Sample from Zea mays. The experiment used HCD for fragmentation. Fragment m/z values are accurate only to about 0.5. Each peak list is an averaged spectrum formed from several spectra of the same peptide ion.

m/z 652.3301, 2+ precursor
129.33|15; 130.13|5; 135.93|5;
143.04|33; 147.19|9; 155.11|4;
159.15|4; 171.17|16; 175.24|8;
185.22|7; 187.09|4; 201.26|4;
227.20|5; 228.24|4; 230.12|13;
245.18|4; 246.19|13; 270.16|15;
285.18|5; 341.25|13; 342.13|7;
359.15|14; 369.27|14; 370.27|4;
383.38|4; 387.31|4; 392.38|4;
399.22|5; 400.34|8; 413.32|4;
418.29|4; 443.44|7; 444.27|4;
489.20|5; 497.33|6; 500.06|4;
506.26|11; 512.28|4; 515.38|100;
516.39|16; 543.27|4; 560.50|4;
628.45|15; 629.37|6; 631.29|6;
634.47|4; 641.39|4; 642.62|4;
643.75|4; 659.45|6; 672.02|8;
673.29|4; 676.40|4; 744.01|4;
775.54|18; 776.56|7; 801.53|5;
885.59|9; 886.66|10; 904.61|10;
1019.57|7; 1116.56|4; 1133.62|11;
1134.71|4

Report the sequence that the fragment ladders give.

The 2+ precursor ion, m/z 652.3301, has neutral mass 1302.646 Da.

y series from the C-terminal end, starting value H2O + H+ (19.018):
y1 147.19: +128.17 = K/Q
y2 246.19: +99.00 = V
y4 418.29: +172.10 = possibly A + T, or D + G (order not shown)
y5 515.38: +97.09 = P
y6 628.45: +113.07 = L/I
y7 775.54: +147.09 = F
y8 904.61: +129.07 = E
y9 1019.57: +114.96 = D
y10 1133.62: +114.05 = N
MH+ exceeds the last y ion by 170.03, corresponding to possibly A + V, or G + L/I (order not shown)

b ions read from the N-terminal end; the starting point is a proton (1.007):
b2 171.17: +170.16 = possibly A + V, or G + L/I (order not shown)
b3 285.18: +114.01 = N
b ion 676.40: +391.22 = a stretch of undetermined residues

Sequence with mass gaps: <gap 170.16>NDEFLP<gap 172.10>V(K/Q). L is written for L/I.

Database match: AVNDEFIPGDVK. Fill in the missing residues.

- AV: calculated 170.106, observed 170.16
- GD: calculated 172.048, observed 172.10
Total: 1302.646 Da calculated, 1302.646 Da from the precursor.

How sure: 99%
Annotation: 143.04 a2, 147.19 y1, 171.17 b2, 246.19 y2, 285.18 b3, 418.29 y4, 497.33 y5-H2O, 512.28 b5-NH3, 515.38 y5, 516.39 y5+i, 628.45 y6, 629.37 y6+i, 676.40 b6, 775.54 y7, 776.56 y7+i, 886.66 b8 or y8-H2O, 904.61 y8, 1019.57 y9, 1116.56 y10-NH3, 1133.62 y10, 1134.71 y10+i